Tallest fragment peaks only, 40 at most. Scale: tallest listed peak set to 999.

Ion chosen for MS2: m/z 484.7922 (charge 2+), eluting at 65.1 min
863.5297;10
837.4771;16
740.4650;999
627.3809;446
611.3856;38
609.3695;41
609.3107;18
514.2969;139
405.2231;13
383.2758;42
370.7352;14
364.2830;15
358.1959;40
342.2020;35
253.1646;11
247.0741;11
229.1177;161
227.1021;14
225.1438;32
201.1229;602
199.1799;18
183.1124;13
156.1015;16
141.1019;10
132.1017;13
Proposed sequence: DILLRPEL [0.98]
Modified residues: none
Elemental formula: C44H77N11O13
Share of listed intensity explained: 94%
Protein's organism: Homo sapiens
Neutral mass: 967.570 Da
Residues whose order the peaks leave open: D1-I2, P6-E7
Matched peaks:
863.5297;10 (?)
837.4771;16 (b7)
740.4650;999 (y6)
627.3809;446 (y5)
611.3856;38 (b5)
609.3695;41 (y5-H2O)
609.3107;18 (?)
514.2969;139 (y4)
405.2231;13 (?)
383.2758;42 (internal LLR)
370.7352;14 (y6^2)
364.2830;15 (?)
358.1959;40 (y3)
342.2020;35 (b3)
253.1646;11 (?)
247.0741;11 (?)
229.1177;161 (b2)
227.1021;14 (internal PE)
225.1438;32 (?)
201.1229;602 (a2)
199.1799;18 (?)
183.1124;13 (?)
156.1015;16 (?)
141.1019;10 (?)
132.1017;13 (y1)

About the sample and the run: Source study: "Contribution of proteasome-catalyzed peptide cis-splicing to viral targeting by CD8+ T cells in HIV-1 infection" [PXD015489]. Sample origin: Homo sapiens. Experimental condition: strain: C8166; material: T cell line cells; treatment: HIV-1 IIIB infection; extract: HLA class I-bound peptides (W6/32 immunoprecipitation). Keep in mind that nobody digested this sample with a protease before measuring it. The instrument in this experiment was Orbitrap Fusion Lumos.